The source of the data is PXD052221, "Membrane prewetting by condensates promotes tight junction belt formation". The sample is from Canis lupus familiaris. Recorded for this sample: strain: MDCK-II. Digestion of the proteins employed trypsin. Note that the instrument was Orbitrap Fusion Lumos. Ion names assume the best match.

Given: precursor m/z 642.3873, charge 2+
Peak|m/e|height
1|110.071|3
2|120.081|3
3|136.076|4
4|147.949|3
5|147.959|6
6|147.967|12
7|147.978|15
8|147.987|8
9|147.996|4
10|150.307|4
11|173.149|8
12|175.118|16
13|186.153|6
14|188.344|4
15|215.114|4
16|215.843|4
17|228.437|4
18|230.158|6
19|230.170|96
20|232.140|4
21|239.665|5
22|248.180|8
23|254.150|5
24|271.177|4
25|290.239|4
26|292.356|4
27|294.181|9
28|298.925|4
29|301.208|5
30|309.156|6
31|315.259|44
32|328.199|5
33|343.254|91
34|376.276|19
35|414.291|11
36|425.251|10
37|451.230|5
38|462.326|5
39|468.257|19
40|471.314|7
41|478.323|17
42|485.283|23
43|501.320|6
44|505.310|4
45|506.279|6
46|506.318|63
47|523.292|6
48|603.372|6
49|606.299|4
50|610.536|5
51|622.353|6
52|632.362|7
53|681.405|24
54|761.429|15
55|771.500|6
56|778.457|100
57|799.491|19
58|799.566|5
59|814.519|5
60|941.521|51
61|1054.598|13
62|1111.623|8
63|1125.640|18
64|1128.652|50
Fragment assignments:
- 175.118: y1
- 232.140: y2
- 485.283: y5
- 681.405: y7
- 778.457: y8
- 941.521: y9
- 343.254: b1
- 506.318: b2
- 603.372: b3
- 799.491: b5
- 215.114: y2-NH3
- 468.257: y5-NH3
- 761.429: y8-NH3
- 315.259: a1
- 478.323: a2
- 771.500: a5
- 254.150: internal-VPG
- 294.181: internal-PPV
- 136.076: Y immonium
- 230.170: cleaved tag
Peptide call: (tmt)-LYPPVPGVGR, high
Modifications: a TMT 6/10/11-plex tag on the N-terminus; Cleavages seen: 6 of 9; Neutral mass: 1282.760 Da; Order not shown by the fragments: P4-V5, P6-V8